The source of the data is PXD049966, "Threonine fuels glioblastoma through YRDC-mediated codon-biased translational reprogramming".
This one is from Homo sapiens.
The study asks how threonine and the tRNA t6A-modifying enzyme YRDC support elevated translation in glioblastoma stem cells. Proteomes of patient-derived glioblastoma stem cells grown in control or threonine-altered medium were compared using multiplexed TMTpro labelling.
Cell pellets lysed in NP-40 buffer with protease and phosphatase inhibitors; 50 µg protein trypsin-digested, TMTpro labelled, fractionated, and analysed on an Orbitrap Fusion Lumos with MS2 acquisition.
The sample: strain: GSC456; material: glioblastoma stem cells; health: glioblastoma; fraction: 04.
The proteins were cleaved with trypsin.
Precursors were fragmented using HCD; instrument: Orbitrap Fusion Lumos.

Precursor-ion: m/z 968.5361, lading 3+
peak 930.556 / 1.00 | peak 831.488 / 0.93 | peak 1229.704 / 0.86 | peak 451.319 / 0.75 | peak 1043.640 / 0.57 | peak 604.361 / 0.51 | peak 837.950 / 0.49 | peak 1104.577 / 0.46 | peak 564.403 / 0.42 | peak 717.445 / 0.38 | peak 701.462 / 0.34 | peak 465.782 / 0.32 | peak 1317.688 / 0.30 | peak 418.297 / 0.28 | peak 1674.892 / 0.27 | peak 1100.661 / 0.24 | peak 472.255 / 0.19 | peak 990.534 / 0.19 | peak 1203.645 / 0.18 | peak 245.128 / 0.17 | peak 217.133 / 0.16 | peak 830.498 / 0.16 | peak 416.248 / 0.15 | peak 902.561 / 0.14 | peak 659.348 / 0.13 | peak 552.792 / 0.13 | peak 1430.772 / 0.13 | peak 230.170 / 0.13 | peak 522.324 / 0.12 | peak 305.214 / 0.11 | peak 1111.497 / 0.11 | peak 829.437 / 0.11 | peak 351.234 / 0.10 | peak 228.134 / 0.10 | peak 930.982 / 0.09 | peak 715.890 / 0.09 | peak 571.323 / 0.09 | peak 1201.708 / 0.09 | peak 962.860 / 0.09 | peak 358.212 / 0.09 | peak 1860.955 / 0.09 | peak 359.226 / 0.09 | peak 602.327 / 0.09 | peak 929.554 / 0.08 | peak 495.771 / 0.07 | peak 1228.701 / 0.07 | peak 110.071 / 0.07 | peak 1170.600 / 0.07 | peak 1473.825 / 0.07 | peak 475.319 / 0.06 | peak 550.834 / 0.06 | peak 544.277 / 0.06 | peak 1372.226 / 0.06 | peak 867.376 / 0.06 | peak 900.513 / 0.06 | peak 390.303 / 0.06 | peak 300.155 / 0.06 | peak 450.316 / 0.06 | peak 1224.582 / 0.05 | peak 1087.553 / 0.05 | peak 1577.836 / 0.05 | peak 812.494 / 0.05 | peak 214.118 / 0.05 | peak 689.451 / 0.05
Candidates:
1) [TMTpro]-LGEINVIGEPFLNVNC[Carbamidomethyl]EHIK[TMTpro] (high)
Molecular formula: C118[13C]14H213N29[15N]4O37S; Mass error: -0.2 ppm; Intensity explained: 89%; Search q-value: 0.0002; Organism: Homo sapiens; Neutral mass: 2902.586 Da; Order taken from the database: none
Peak labels:
m/z 930.556: b6
m/z 831.488: b5
m/z 1229.704: b9
m/z 451.319: y1
m/z 1043.640: b7
m/z 604.361: b3
m/z 837.950: y11^2+
m/z 1104.577: y6
m/z 564.403: y2
m/z 717.445: b4
m/z 701.462: y3
m/z 1317.688: y8
m/z 418.297: b1
m/z 1674.892: y11
m/z 1100.661: b8
m/z 472.255: internal-PFLN
m/z 990.534: y5
m/z 1203.645: y7
m/z 245.128: internal-PF
m/z 217.133: internal-PF-28
m/z 830.498: y4
m/z 902.561: a6
m/z 659.348: y8^2+
m/z 552.792: y6^2+
m/z 1430.772: y9
m/z 305.214: intact tag
m/z 829.437: y11-17^2+
m/z 351.234: y3^2+
m/z 228.134: internal-IN
m/z 930.982: y13^2+
m/z 715.890: y9^2+
m/z 571.323: internal-PFLNV
m/z 1201.708: a9
m/z 962.860: parent-17^3+
m/z 358.212: internal-PFL
m/z 1860.955: y13
m/z 602.327: y7^2+
m/z 495.771: y5^2+
m/z 110.071: immonium H
m/z 1170.600: b18^2+
m/z 1473.825: b11
m/z 475.319: b2
m/z 544.277: y6-17^2+
m/z 390.303: a1
m/z 300.155: internal-GEI
m/z 1087.553: y6-17
m/z 1577.836: y10
m/z 812.494: y4-18
m/z 214.118: internal-NV
m/z 689.451: a4